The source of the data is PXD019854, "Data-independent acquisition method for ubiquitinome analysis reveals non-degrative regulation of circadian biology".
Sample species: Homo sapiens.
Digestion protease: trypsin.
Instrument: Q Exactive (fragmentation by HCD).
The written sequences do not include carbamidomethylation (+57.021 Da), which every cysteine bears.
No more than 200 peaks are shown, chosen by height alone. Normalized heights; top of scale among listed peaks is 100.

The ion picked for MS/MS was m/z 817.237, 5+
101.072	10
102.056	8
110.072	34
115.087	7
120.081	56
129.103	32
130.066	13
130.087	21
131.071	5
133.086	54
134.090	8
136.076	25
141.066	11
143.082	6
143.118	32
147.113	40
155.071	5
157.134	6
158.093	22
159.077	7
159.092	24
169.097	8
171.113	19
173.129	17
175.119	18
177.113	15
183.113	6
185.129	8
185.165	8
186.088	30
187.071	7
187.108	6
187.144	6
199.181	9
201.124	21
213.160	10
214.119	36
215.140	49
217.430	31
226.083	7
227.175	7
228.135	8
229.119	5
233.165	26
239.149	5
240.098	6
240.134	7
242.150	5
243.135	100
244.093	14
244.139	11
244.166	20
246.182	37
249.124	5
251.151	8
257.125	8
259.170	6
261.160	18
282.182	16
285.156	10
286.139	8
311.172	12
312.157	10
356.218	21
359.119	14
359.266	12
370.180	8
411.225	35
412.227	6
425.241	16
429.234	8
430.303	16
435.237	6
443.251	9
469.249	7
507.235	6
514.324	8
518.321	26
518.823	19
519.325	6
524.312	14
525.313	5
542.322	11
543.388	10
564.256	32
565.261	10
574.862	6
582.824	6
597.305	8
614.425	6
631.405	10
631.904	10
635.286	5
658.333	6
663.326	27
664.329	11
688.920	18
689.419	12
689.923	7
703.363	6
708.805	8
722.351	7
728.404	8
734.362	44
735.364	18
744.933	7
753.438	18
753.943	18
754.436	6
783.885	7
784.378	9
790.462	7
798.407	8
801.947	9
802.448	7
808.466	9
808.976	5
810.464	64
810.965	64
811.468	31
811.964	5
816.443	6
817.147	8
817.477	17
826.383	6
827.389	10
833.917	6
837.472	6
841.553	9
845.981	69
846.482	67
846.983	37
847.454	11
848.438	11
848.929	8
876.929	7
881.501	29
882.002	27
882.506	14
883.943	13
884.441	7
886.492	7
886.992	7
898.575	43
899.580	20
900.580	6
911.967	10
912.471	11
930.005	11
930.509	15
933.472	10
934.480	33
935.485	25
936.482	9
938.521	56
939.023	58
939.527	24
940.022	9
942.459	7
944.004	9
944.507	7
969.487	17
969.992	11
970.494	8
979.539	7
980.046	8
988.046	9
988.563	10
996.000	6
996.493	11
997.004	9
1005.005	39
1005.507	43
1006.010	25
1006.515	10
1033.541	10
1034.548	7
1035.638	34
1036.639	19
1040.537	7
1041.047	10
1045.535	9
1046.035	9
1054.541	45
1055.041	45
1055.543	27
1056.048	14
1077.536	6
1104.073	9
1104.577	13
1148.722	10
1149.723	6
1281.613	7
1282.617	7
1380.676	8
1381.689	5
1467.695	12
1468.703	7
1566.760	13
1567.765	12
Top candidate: IELSVWK(gg)DDLTTHAVDAVVNAANEDLLHGGGLALALVK (prob. 99%)
PTMs: a diglycine remnant of ubiquitin on K7 | Theoretical neutral mass: 4081.1484 Da | Bonds covered: 26 of 37 | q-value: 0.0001 | Neutral mass: 4081.149 Da
Fragment annotation: 102.056 = E immonium | 110.072 = H immonium | 115.087 = AA-CO internal | 129.103 = y1-H2O | 130.087 = y1-NH3 | 143.082 = AA internal | 143.118 = AV-CO internal | 147.113 = y1 | 157.134 = LA-CO internal | 158.093 = NA-CO internal | 159.077 = DA-CO internal | 159.092 = W immonium | 169.097 = SV-H2O internal | 171.113 = AV internal | 173.129 = LS-CO internal | 183.113 = LS-H2O internal | 185.129 = LA internal | 185.165 = LV-CO internal | 186.088 = NA internal | 187.071 = DA internal | 187.108 = SV internal | 199.181 = LL-CO internal | 201.124 = LS internal | 213.160 = LV internal | 214.119 = VN internal | 215.140 = a2 | 226.083 = NE-H2O internal | 227.175 = LL internal | 228.135 = GGL internal | 229.119 = DL internal | 242.150 = GLA internal | 243.135 = b2 | 244.093 = NE internal | 244.139 = b2 iso1 | 246.182 = y2 | 251.151 = LH internal | 257.125 = NAA internal | 285.156 = VNA internal | 286.139 = AVD internal | 356.218 = b3 | 359.119 = NED internal | 359.266 = y3 | 425.241 = b4-H2O | 429.234 = ELSV internal | 430.303 = y4 | 443.251 = b4 | 514.324 = a5 | 518.321 = y11^2 | 518.823 = y11^2 iso1 | 519.325 = y11^2 iso2 | 524.312 = b5-H2O | 525.313 = b5-H2O iso1 | 542.322 = b5 | 543.388 = y5 | 574.862 = y12^2 | 614.425 = y6 | 631.405 = y13^2 | 631.904 = y13^2 iso1 | 688.920 = y14^2 | 689.419 = y14^2 iso1 | 689.923 = y14^2 iso2 | 703.363 = b18^3 | 728.404 = b6 | 744.933 = y15-NH3^2 | 753.438 = y15^2 | 753.943 = y15^2 iso1 | 801.947 = y16-NH3^2 | 802.448 = y16-NH3^2 iso1 | 810.464 = y16^2 | 810.965 = y16^2 iso1 | 811.468 = y16^2 iso2 | 811.964 = y16^2 iso3 | 837.472 = y17-NH3^2 | 841.553 = y9 | 845.981 = y17^2 | 846.482 = y17^2 iso1 | 846.983 = y17^2 iso2 | 881.501 = y18^2 | 882.002 = y18^2 iso1 | 882.506 = y18^2 iso2 | 898.575 = y10 | 899.580 = y10 iso1 | 900.580 = y10 iso2 | 911.967 = b15^2 | 912.471 = b15^2 iso1 | 930.005 = y19-NH3^2 | 930.509 = y19-NH3^2 iso1 | 938.521 = y19^2 | 939.023 = y19^2 iso1 | 939.527 = y19^2 iso2 | 940.022 = y19^2 iso3 | 969.487 = b16^2 | 969.992 = b16^2 iso1 | 970.494 = b16^2 iso2 | 979.539 = y20-NH3^2 | 980.046 = y20-NH3^2 iso1 | 988.046 = y20^2 | 996.000 = b17-H2O^2 | 996.493 = b17-NH3^2 | 997.004 = b17-NH3^2 iso1 | 1005.005 = b17^2 | 1005.507 = b17^2 iso1 | 1006.010 = b17^2 iso2 | 1006.515 = b17^2 iso3 | 1035.638 = y11 | 1036.639 = y11 iso1 | 1045.535 = b18-H2O^2 | 1046.035 = b18-H2O^2 iso1 | 1054.541 = b18^2 | 1055.041 = b18^2 iso1 | 1055.543 = b18^2 iso2 | 1056.048 = b18^2 iso3 | 1104.073 = b19^2 | 1104.577 = b19^2 iso1 | 1148.722 = y12 | 1149.723 = y12 iso1